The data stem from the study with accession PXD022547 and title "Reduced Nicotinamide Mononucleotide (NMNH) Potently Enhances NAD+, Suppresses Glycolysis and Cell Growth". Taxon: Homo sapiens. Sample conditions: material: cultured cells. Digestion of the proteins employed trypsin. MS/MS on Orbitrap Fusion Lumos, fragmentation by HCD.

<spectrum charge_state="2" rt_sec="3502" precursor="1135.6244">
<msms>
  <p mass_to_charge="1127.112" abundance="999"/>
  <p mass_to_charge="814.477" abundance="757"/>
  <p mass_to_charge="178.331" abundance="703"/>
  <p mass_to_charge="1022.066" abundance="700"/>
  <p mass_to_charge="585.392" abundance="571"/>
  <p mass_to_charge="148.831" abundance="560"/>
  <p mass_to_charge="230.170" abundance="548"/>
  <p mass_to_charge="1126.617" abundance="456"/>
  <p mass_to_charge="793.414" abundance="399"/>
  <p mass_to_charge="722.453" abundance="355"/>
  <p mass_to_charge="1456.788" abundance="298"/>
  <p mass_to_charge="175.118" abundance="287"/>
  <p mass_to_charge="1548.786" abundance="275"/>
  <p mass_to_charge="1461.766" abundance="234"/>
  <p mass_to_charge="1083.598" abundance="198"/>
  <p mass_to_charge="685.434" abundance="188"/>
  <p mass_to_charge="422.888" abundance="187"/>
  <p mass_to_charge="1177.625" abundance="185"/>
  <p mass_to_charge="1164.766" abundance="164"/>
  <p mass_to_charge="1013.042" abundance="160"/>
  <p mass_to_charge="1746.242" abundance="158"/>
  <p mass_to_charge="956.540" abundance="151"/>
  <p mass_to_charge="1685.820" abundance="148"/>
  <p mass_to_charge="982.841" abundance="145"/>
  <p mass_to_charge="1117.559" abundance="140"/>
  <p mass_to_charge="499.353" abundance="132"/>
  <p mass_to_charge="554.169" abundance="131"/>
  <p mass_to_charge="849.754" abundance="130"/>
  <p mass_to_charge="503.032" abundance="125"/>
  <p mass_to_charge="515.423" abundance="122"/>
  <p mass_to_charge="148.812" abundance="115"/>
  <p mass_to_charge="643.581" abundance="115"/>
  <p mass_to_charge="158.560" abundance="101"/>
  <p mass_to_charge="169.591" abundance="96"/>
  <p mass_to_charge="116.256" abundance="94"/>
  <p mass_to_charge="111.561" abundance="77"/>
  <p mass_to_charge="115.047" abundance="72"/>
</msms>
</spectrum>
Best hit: NIK[+229.1629]HSGNITFDEIVNIAR 99%
Calculated monoisotopic mass: 2269.2382 Da | Bond coverage: 9 of 17 | Taxon: Homo sapiens | Neutral mass: 2269.234 Da | Order not fixed by the main ion series: N1-I2, G6-I8, T9-D11, I13-I16
Annotation: y1 (175.118), tag ion (230.170), b3 (585.392), y6 (685.434), b4 (722.453), b12^2+ (793.414), y7 (814.477), b16^2+ (1013.042), y16^2+ (1022.066), p-H2O^2+ (1126.617), p-NH3^2+ (1127.112), y10 (1177.625), b11 (1456.788), y13 (1461.766), y14 (1548.786)